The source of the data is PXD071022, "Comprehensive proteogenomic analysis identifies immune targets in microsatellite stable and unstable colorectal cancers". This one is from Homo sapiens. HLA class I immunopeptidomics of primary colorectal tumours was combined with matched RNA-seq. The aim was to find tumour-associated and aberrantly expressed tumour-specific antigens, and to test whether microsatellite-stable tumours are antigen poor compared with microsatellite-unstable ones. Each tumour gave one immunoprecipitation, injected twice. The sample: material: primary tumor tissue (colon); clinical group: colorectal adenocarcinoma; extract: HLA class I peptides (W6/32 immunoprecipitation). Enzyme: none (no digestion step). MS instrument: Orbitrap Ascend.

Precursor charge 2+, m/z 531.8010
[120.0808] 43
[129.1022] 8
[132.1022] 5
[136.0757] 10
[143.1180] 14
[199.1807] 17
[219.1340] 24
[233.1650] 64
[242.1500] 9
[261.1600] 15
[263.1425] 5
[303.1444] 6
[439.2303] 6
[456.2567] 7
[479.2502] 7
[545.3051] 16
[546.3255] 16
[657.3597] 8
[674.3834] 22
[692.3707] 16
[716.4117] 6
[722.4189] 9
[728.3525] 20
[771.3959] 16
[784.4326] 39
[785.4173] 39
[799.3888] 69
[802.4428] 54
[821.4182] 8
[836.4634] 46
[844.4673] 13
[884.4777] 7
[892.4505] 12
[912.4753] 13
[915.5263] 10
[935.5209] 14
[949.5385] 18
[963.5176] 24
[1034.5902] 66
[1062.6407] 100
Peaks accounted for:
120.0808,F immonium
132.1022,y(1)
219.1340,y(2)
233.1650,a(2)
261.1600,b(2)
456.2567,internal QQKA
546.3255,y(5)
657.3597,y(6)-NH3
674.3834,y(6)
716.4117,b(6)
784.4326,y(7)-H2O
785.4173,y(7)-NH3
802.4428,y(7)
844.4673,b(7)
915.5263,y(8)
Proposed sequence: FLQQKAQSL
Estimated probability: 99%
PTMs: none; Molecular formula: C48H79N13O14; Error: +0.5 ppm; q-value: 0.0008; Residues the ladder does not order: K5-A6